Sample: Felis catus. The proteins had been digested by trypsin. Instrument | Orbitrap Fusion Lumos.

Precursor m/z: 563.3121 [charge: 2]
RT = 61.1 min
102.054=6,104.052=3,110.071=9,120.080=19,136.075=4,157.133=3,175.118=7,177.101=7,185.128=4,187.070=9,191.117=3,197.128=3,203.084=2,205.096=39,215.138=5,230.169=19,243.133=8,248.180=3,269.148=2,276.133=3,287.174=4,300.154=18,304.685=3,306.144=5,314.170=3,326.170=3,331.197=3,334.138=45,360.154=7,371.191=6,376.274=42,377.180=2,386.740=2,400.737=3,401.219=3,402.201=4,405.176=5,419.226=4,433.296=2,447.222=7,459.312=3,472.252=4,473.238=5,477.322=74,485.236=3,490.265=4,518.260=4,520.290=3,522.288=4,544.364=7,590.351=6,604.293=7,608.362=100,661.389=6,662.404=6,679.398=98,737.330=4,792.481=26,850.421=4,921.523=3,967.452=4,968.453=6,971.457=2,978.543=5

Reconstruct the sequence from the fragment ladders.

The neutral mass of the precursor (m/z 563.3121, 2+) is 1124.610 Da.

Take water plus a proton (19.018) as the start and read the y series from the C-terminus:
y1 376.274: +357.256 = K(+229.16)
y2 477.322: +101.048 = T
y3 608.362: +131.040 = M
y4 679.398: +71.036 = A
y5 792.481: +113.083 = L/I
y6 921.523: +129.042 = E
y7 978.543: +57.020 = G
Step from the final y ion to the whole peptide (MH+): 147.07 = F

b series (read from the N-terminus; start 1.007, a proton):
b2 205.096: +204.089 = a gap that may be F + G (this step gives no order)
b3 334.138: +129.042 = E
b4 447.222: +113.084 = L/I
b5 518.260: +71.038 = A
Subtract the last b ion from the whole peptide (MH+, less water): 589.35 = a gap, not read here

The matched sequence, FGELAMTK[TMT6plex], has a theoretical mass of 1124.610 Da. These steps cannot tell L from I.

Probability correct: 99%
Peaks accounted for: 102.054: immonium E | 104.052: immonium M | 120.080: immonium F | 157.133: int. LA-CO | 177.101: a2+ | 185.128: int. LA | 187.070: int. GE | 203.084: int. AM | 205.096: b2+ | 215.138: int. EL-CO | 230.169: cleaved tag | 243.133: int. EL | 300.154: int. GEL | 306.144: a3+ | 314.170: int. ELA | 331.197: y4-H2O++ | 334.138: b3+ | 371.191: int. GELA | 376.274: y1+ | 419.226: a4+ | 447.222: b4+ | 459.312: y2-H2O+ | 477.322: y2+ | 490.265: a5+ | 518.260: b5+ | 590.351: y3-H2O+ | 608.362: y3+ | 661.389: y4-H2O+ | 679.398: y4+ | 792.481: y5+ | 921.523: y6+ | 978.543: y7+